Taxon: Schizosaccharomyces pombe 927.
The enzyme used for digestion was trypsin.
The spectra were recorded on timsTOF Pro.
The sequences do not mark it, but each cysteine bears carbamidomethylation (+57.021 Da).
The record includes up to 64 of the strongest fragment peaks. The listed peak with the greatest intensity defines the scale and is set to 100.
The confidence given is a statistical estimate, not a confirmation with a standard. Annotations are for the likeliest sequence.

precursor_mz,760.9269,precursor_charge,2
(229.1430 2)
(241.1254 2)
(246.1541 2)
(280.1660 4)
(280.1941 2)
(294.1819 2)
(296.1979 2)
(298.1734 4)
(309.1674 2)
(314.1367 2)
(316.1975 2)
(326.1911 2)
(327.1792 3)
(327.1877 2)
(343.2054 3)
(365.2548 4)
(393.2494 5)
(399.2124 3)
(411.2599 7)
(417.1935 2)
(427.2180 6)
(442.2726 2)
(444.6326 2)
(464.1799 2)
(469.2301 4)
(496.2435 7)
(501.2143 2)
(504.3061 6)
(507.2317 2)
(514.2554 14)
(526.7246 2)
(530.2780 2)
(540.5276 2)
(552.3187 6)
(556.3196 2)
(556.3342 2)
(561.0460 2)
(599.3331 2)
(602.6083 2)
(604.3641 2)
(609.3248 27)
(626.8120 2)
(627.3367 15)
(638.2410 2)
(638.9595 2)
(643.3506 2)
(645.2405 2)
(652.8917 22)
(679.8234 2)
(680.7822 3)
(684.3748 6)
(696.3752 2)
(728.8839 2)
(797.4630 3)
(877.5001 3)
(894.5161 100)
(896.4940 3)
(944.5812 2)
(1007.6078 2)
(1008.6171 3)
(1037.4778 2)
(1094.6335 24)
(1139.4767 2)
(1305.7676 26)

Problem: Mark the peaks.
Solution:
246.15 y(2)
343.21 y(3)
442.27 y(4)
556.32 y(5)
684.37 y(6)
797.46 y(7)
894.52 y(8)
1007.61 y(9)
504.31 y(9)^2
1094.63 y(10)
604.36 y(11)^2
652.89 y(12)^2
314.14 b(3)
427.22 b(4)
514.26 b(5)
627.34 b(6)
877.50 y(8)-NH3
496.24 b(5)-H2O
609.32 b(6)-H2O
411.26 internal-PLSL
552.32 internal-PIQNV
1008.62 y(9) M+1

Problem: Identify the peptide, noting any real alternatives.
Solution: TDPLSLPIQNVPAR, probability 99%

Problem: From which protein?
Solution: Signal recognition particle sec65 subunit (sec65, O94407), residues 108 to 121.